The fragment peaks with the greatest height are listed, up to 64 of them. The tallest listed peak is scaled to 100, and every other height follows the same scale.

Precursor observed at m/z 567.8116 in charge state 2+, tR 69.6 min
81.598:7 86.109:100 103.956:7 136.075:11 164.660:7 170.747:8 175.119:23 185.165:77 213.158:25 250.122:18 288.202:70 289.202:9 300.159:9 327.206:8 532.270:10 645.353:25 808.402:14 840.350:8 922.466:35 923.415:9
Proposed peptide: IVNYLEDLR
ID confidence: confident, 99%
Mods: none; Chemical formula: C51H83N13O16; Mass error: +0.5 ppm; Intensity explained: 59%; Bonds covered: 6 of 8; Protein match: Nicotinate phosphoribosyltransferase (pncB, A0A0H2ZM51); Location: 56-64; Protein's organism: Streptococcus pneumoniae; Precursor neutral mass: 1133.609 Da
Peaks accounted for: a2 185.165; y2 288.202; y7 922.466; y5 645.353; b2 213.158; y1 175.119; imm(Y) 136.075; y4 532.270; b3 327.206

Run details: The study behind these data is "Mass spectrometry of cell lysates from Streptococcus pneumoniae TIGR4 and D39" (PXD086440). The study's record names Streptococcus pneumoniae TIGR4 and Streptococcus pneumoniae D39. The digest was prepared with trypsin. Which instrument? Q Exactive HF.